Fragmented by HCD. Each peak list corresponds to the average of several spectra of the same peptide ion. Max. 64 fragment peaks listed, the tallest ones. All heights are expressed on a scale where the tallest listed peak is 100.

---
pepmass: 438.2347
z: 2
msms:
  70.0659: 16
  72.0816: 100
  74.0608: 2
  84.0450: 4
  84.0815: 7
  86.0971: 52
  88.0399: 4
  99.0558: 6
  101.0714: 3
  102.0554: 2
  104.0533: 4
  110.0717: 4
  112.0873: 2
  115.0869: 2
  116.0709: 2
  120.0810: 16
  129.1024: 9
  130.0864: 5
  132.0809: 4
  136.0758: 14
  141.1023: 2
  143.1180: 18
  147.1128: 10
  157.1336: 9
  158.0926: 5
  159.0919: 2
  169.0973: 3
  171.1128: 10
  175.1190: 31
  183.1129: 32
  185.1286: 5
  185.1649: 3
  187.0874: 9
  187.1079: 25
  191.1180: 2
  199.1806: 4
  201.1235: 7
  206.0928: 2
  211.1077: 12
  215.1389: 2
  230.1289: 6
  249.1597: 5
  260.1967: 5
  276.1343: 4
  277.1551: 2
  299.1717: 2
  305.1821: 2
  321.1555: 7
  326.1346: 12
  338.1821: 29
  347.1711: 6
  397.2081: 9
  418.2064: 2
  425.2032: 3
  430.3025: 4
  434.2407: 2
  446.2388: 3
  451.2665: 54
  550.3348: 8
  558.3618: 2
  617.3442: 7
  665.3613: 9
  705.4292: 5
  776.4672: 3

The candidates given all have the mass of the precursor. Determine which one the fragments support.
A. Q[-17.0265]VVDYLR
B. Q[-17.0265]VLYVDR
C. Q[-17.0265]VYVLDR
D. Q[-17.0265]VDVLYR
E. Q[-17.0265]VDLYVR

Candidate D: Q[-17.0265]VDVLYR. Matched b and y ions stand at 5 for A, 3 for B, 3 for C, 8 for D and 5 for E.

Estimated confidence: 99%
Identified fragments: 175.1190 y1; 338.1821 y2; 451.2665 y3; 550.3348 y4; 665.3613 y5; 211.1077 b2; 326.1346 b3; 425.2032 b4; 158.0926 y1-NH3; 321.1555 y2-NH3; 434.2407 y3-NH3; 84.0450 a1; 183.1129 a2; 397.2081 a4; 249.1597 int(LY-CO); 277.1551 int(LY); 72.0816 imm(V); 86.0971 imm(L/I); 88.0399 imm(D); 112.0873 imm(R-NH3); 136.0758 imm(Y)